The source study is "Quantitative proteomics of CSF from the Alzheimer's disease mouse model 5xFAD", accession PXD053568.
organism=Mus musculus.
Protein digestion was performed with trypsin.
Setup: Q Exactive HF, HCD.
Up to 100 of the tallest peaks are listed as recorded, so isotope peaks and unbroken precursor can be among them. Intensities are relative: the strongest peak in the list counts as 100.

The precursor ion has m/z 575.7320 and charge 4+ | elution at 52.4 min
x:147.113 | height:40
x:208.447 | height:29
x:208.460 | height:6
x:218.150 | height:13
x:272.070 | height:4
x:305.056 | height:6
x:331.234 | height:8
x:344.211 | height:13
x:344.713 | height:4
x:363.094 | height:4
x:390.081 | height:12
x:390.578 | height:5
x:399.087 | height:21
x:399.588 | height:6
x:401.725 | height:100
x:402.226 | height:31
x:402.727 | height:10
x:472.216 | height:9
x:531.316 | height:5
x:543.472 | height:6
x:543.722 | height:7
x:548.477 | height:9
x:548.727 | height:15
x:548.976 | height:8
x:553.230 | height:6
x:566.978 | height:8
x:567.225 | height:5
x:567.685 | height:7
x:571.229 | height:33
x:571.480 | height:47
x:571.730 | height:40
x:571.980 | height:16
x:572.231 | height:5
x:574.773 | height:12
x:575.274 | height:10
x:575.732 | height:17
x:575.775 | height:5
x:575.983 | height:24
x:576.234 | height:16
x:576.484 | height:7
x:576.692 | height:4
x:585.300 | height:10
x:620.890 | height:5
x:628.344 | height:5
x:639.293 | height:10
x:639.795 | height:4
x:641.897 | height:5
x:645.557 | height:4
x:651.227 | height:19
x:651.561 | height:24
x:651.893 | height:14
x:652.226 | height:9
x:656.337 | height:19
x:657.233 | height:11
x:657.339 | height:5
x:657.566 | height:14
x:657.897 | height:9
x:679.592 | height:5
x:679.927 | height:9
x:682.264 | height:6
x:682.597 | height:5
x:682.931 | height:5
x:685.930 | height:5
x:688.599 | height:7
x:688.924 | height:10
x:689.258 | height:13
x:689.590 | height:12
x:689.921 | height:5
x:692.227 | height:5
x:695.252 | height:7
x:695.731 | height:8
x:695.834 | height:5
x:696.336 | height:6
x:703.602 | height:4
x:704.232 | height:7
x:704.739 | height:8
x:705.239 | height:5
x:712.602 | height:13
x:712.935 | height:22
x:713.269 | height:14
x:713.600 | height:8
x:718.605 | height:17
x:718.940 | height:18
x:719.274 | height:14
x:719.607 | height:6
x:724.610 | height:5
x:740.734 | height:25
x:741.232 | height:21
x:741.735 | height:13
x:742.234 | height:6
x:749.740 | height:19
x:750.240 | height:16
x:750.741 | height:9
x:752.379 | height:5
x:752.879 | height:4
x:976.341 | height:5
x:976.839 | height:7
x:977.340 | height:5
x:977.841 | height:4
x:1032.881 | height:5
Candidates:
  EC[Carbamidomethyl]C[Carbamidomethyl]HGDLLEC[Carbamidomethyl]ADDRAELAK with a calcium ion in place of two protons (+37.947 Da); the site is not settled: 90%
Protein's organism: Mus musculus
Observed mass: 2298.899 Da
Identified fragments: 147.113 y1+ +K, 218.150 y2+ +A, 331.234 y3+ +L, 531.316 y5+ +AE, 344.211 y6++ +R, 401.725 y7++ +D, 639.293 y11++, 695.834 y12++ +L, 752.379 y13++ +L, 543.472 y18++++, 399.087 b6++, 692.227 b11++, 749.740 b12++ +D, 657.233 b16+++, 718.605 b18+++ +LA, 272.070 b2-H2O+, 390.081 b6-H2O++, 567.685 b9-H2O++, 740.734 b12-H2O++, 976.341 b16-H2O++, 1032.881 b17-H2O++, 571.229 precursor-H2O++++, 571.480 precursor-NH3++++, 575.732 precursor++++, 472.216 internal DRAE, 344.713 y6++ isotope, 399.588 b6++ isotope, 402.226 y7++ isotope, 402.727 y7++ 2nd isotope, 543.722 y18++++ isotope, 571.730 precursor-NH3++++ isotope, 571.980 precursor-NH3++++ 2nd isotope, 572.231 precursor-NH3++++ 3rd isotope, 575.983 precursor++++ isotope, 576.234 precursor++++ 2nd isotope, 576.484 precursor++++ 3rd isotope, 639.795 y11++ isotope, 657.566 b16+++ isotope, 657.897 b16+++ 2nd isotope, 696.336 y12++ isotope, 718.940 b18+++ isotope, 719.274 b18+++ 2nd isotope, 719.607 b18+++ 3rd isotope, 741.232 b12-H2O++ isotope, 741.735 b12-H2O++ 2nd isotope, 742.234 b12-H2O++ 3rd isotope, 750.240 b12++ isotope, 750.741 b12++ 2nd isotope, 752.879 y13++ isotope, 976.839 b16-H2O++ isotope, 977.340 b16-H2O++ 2nd isotope, 977.841 b16-H2O++ 3rd isotope